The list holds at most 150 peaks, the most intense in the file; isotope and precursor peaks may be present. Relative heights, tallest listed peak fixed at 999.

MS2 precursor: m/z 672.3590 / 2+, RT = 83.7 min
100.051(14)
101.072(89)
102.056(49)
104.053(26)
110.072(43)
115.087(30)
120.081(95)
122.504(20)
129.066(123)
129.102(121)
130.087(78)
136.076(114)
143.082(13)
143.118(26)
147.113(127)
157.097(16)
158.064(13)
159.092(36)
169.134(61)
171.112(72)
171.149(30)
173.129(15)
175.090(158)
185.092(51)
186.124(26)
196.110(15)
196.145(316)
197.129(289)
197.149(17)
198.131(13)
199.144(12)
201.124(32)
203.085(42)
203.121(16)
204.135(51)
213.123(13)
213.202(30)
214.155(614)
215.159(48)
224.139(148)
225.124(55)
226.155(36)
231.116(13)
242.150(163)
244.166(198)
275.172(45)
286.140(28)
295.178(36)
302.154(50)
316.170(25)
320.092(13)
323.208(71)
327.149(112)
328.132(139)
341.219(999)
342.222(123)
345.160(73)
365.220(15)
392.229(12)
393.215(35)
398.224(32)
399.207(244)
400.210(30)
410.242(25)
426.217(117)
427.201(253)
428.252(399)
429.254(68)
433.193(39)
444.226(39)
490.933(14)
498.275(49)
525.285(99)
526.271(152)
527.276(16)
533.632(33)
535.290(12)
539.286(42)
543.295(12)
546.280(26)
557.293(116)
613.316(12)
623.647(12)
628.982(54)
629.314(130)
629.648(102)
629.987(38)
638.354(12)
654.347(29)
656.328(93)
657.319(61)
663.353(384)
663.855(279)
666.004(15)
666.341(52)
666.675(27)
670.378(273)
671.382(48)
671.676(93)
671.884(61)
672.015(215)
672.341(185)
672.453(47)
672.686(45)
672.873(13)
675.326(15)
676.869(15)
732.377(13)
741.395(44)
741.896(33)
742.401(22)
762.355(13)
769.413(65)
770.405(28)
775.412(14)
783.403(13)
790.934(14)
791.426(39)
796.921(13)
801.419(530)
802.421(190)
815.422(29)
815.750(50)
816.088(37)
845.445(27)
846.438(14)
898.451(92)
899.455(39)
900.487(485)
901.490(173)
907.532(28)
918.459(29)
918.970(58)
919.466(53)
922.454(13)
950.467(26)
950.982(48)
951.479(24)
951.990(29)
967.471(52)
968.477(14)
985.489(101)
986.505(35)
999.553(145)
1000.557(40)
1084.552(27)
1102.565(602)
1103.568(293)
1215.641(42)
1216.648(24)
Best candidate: QICVVMLESPPK (prob. 0.99)
Molecular formula: C59H102N14O17S2
Precursor mass error: +3.4 ppm
Intensity explained: 69%
Backbone bonds with an ion: 11 of 11
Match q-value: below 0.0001
Precursor neutral mass: 1342.703 Da
Residues whose order the peaks leave open: none
Explained peaks: 101.07 a1+, 102.06 immonium E, 104.05 immonium M, 129.10 y1-H2O+, 130.09 y1-NH3+, 147.11 y1+, 157.10 SP-CO internal, 171.15 VV-CO internal, 175.09 CV-CO internal, 185.09 SP internal, 199.14 VV internal, 203.09 CV internal, 203.12 VM-CO internal, 214.16 a2+, 215.16 a2+ iso1, 224.14 b2-H2O+, 225.12 b2-NH3+, 226.16 y2-H2O+, 231.12 VM internal, 242.15 b2+, 244.17 y2+, 302.15 CVV internal, 316.17 ICV internal, 323.21 y3-H2O+, 327.15 b3-H2O+, 328.13 b3-NH3+, 341.22 y3+, 342.22 y3+ iso1, 345.16 b3+, 410.24 y4-H2O+, 426.22 b4-H2O+, 427.20 b4-NH3+, 428.25 y4+, 429.25 y4+ iso1, 433.19 CVVM internal, 444.23 b4+, 525.29 b5-H2O+, 526.27 b5-NH3+, 527.28 b5-NH3+ iso1, 539.29 y5-H2O+, 543.30 b5+, 557.29 y5+, 656.33 b6-H2O+, 663.35 parent-H2O++, 663.86 parent-H2O++ iso1, 670.38 y6+, 671.38 y6+ iso1, 769.41 b7-H2O+, 783.40 y7-H2O+, 801.42 y7+, 802.42 y7+ iso1, 898.45 b8-H2O+, 899.46 b8-H2O+ iso1, 900.49 y8+, 901.49 y8+ iso1, 985.49 b9-H2O+, 999.55 y9+, 1000.56 y9+ iso1, 1084.55 y10-H2O+, 1102.57 y10+, 1103.57 y10+ iso1, 1215.64 y11+, 1216.65 y11+ iso1

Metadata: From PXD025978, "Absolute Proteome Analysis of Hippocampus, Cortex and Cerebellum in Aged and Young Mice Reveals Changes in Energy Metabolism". The specimen is from Mus musculus. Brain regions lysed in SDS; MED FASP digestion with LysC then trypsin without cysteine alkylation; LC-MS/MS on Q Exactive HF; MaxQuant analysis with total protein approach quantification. Protease used: trypsin. Mass spectrometer Q Exactive HF, fragmentation HCD.